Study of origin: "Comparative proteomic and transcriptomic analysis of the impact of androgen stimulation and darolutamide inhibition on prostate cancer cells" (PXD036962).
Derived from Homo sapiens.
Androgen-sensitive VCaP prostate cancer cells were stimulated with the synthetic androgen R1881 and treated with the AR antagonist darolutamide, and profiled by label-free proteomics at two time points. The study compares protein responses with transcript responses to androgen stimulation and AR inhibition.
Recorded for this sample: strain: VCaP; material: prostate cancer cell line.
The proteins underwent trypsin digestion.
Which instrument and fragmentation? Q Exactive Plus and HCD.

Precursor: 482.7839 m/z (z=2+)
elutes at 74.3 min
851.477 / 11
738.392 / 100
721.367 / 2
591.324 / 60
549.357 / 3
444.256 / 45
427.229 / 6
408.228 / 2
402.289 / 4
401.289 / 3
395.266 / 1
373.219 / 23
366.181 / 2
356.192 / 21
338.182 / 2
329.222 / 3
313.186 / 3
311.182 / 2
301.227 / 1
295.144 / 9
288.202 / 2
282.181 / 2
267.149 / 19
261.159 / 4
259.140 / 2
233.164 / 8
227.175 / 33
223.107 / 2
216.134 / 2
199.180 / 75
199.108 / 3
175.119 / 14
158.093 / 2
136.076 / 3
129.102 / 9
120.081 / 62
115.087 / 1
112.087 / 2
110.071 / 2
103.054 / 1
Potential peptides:
1. LLFFAPTR | almost certain
Elemental formula: C48H73N11O10
Calculated mass: 963.5542 Da
Share of listed intensity explained: 92%
Bonds covered: 6 of 7
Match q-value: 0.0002
From protein: Induced myeloid leukemia cell differentiation protein Mcl-1 (MCL1, Q07820)
Position in protein: 96-103
Precursor neutral mass: 963.553 Da
Residues whose order the peaks leave open: P6-T7
Peak labels:
- 738.392: y6
- 199.180: a2
- 120.081: immonium F
- 591.324: y5
- 444.256: y4
- 227.175: b2
- 373.219: y3
- 356.192: y3-NH3
- 267.149: int(FF-CO)
- 175.119: y1
- 851.477: y7
- 295.144: int(FF)
- 233.164: int(LF-CO)
- 427.229: y4-NH3
- 261.159: int(LF)
- 199.108: int(PT)
- 366.181: int(FFA)
- 721.367: y6-NH3
- 158.093: y1-NH3
- 259.140: y2-NH3
- 408.228: int(LFF)
- 112.087: immonium R-NH3